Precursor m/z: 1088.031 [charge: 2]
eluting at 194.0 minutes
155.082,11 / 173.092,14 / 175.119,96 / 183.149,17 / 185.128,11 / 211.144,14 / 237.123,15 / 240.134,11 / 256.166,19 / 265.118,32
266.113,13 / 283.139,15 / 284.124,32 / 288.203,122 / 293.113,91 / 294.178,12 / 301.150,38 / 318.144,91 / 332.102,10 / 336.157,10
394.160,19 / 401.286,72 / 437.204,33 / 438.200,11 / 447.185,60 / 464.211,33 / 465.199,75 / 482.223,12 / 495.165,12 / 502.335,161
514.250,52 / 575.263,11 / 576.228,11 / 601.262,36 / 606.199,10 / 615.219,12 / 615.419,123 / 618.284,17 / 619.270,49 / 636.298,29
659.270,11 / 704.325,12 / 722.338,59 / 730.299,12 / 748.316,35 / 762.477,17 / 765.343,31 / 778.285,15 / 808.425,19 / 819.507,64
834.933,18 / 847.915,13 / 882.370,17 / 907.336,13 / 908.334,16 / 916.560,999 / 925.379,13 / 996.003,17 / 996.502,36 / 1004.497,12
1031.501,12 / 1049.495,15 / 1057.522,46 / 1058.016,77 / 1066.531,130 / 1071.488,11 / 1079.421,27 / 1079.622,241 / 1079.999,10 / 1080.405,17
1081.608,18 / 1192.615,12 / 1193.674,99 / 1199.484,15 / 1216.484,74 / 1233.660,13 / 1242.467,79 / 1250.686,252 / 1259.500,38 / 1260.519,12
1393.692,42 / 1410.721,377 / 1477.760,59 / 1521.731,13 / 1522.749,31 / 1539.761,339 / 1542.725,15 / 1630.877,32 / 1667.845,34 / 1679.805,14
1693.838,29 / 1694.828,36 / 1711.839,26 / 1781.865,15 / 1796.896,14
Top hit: ATYEK[Carbamyl]EC[Carbamidomethyl]GNYPGFLTILR - 98%
Monoisotopic mass: 2174.0466 Da
Matched intensity: 75%
Cleavages seen: 15 of 17
Source protein: THO complex subunit 2 (THOC2, Q8NI27)
Residues: 1058-1075
Protein's organism: Homo sapiens
Neutral mass: 2174.047 Da
Ion assignments: 916.56 y8, 1410.72 y12, 1539.76 y13, 1250.69 y11, 1079.62 y9, 502.34 y4, 615.42 y5, 288.20 y2, 1193.67 y10, 175.12 y1, 318.14 b3-H2O, 293.11 internal YE, 1242.47 b10-NH3, 465.20 b4, 401.29 y3, 819.51 y7, 447.19 b4-H2O, 619.27 b5-NH3, 1393.69 y12-NH3, 1259.50 b10, 301.15 internal EK[Carbamyl], 1694.83 y14-NH3 iso1, 748.32 b6-NH3, 464.21 internal YEK[Carbamyl], 437.20 a4, 265.12 internal TY, 765.34 b6, 636.30 b5, 1693.84 y14-NH3, 394.16 internal TYE, 618.28 b5-H2O, 237.12 internal TY-CO, 283.14 internal EK[Carbamyl]-H2O, 173.09 b2, 1233.66 y11-NH3, 925.38 b7, 495.17 internal C[Carbamidomethyl]GNY, 155.08 b2-H2O, 336.16 b3, 332.10 internal C[Carbamidomethyl]GN

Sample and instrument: Source species: Homo sapiens. The sample: strain: LoVo. Digestion of the proteins employed trypsin. Peptides were fragmented with HCD.